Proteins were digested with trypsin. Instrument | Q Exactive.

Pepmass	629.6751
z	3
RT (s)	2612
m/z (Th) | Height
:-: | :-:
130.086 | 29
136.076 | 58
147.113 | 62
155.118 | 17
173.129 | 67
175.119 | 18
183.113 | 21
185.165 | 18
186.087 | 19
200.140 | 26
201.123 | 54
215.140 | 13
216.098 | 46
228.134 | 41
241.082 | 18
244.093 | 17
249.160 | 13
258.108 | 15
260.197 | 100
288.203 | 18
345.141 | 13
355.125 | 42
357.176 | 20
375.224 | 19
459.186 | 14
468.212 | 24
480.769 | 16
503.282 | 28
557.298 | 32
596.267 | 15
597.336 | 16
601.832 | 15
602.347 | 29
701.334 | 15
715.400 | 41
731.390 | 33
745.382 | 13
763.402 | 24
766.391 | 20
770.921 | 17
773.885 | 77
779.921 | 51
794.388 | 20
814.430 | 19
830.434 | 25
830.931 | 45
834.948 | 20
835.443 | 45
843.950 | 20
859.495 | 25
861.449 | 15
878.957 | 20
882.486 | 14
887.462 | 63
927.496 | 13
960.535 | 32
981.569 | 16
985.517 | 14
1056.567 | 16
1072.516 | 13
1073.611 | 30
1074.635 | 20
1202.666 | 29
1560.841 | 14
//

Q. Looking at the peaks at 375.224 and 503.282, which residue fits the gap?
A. Spacing 128.058 -> glutamine (Q), residue mass 128.059.

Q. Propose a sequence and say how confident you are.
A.
#1 LSQENLELTKEVQDLK [0.99]

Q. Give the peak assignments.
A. y1-NH3 at 130.086, y1 at 147.113, a2 at 173.129, b2-H2O at 183.113, int(NL-CO) at 200.140, b2 at 201.123, int(LT) at 215.140, int(SQ) at 216.098, int(NL) at 228.134, int(EN) at 244.093, int(QE) at 258.108, y2 at 260.197, int(SQE) at 345.141, int(ENL) at 357.176, y3 at 375.224, int(SQEN) at 459.186, y8 2+ at 480.769, y4 at 503.282, y10 2+ at 601.832, y5 at 602.347, y12 2+ at 715.400, y6 at 731.390, y13-H2O 2+ at 770.921, y13 2+ at 779.921, y14-H2O 2+ at 834.948, y14-NH3 2+ at 835.443, y14 2+ at 843.950, y7 at 859.495, y15-NH3 2+ at 878.957, y15 2+ at 887.462, y8 at 960.535, y9 at 1073.611, y10 at 1202.666

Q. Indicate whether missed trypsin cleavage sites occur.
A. Yes, 1: after K10.

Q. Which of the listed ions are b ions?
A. b2.

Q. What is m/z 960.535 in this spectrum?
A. m/z 960.535 corresponds to y8, i.e. the last 8 residues (TKEVQDLK), charge 1+.